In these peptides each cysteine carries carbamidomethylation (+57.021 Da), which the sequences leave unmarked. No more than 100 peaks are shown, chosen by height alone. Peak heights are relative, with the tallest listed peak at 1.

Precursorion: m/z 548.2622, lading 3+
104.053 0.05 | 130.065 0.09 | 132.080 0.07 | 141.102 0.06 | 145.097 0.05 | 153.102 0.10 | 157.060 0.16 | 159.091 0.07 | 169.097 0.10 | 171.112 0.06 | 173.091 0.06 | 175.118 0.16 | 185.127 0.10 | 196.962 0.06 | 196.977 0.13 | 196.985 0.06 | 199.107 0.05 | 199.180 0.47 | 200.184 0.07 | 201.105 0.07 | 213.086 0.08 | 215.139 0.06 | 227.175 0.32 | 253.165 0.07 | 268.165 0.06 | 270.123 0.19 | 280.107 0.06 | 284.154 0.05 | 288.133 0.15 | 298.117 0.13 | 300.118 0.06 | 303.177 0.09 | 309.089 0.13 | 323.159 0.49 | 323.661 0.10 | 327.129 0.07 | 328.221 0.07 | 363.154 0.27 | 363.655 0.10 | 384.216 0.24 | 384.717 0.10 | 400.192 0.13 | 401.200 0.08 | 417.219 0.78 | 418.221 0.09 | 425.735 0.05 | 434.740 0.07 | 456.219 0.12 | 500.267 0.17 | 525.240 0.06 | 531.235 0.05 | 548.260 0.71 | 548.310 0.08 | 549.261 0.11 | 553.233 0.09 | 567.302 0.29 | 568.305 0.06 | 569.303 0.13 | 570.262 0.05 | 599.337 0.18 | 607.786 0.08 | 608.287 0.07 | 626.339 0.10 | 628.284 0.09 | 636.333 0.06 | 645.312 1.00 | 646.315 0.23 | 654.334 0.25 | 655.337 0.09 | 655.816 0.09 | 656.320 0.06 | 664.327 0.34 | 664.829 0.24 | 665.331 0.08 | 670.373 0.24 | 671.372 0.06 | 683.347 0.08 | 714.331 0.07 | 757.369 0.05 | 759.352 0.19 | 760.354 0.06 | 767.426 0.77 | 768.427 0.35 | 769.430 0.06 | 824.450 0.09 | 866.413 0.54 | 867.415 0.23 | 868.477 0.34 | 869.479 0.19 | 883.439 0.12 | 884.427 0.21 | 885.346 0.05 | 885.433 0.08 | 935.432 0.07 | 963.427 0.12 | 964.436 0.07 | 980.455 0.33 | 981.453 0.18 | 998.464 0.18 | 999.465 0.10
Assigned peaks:
| m/z | ion |
|---|---|
| 175.12 | y1 |
| 303.18 | y2 |
| 417.22 | y3 |
| 645.31 | y5 |
| 323.16 | y5²⁺ |
| 759.35 | y6 |
| 607.79 | y10²⁺ |
| 664.33 | y11²⁺ |
| 757.37 | y12²⁺ |
| 884.43 | b7 |
| 998.46 | b8 |
| 400.19 | y3-NH3 |
| 531.24 | y4-NH3 |
| 628.28 | y5-NH3 |
| 655.82 | y11-NH3²⁺ |
| 298.12 | b2-H2O |
| 567.30 | b4-H2O |
| 284.15 | b4-H2O²⁺ |
| 654.33 | b5-H2O |
| 866.41 | b7-H2O |
| 980.46 | b8-H2O |
| 288.13 | a2 |
| 548.26 | prec³⁺ |
| 213.09 | int PD |
| 300.12 | int SPD |
| 327.13 | int PDN |
| 456.22 | int RSPD |
| 104.05 | immonium M |
| 159.09 | immonium W |
| 323.66 | y5²⁺ isotope |
| 418.22 | y3 isotope |
| 568.31 | b4-H2O isotope |
| 608.29 | y10²⁺ isotope |
| 646.32 | y5 isotope |
| 655.34 | b5-H2O isotope |
| 656.32 | y11-NH3²⁺ isotope |
| 664.83 | y11²⁺ isotope |
| 665.33 | y11²⁺ 2nd isotope |
| 760.35 | y6 isotope |
| 867.42 | b7-H2O isotope |
| 885.43 | b7 isotope |
| 981.45 | b8-H2O isotope |
| 999.47 | b8 isotope |
Best candidate: EWLRSPDNPMNQR (confidence 0.99)
PTMs: none | Elemental formula: C69H107N23O22S | Calculated mass: 1641.7682 Da | Mass error: -2.1 ppm | Species: Homo sapiens | Neutral mass: 1641.765 Da | Residues whose order the peaks leave open: R4-D7, P9-M10

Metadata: Source species: Homo sapiens. Experimental condition: strain: HEK293; material: cells; extract: total proteome; method: SILAC labelling; fraction: 08. The proteins were cleaved with trypsin. Fragmentation was carried out by HCD.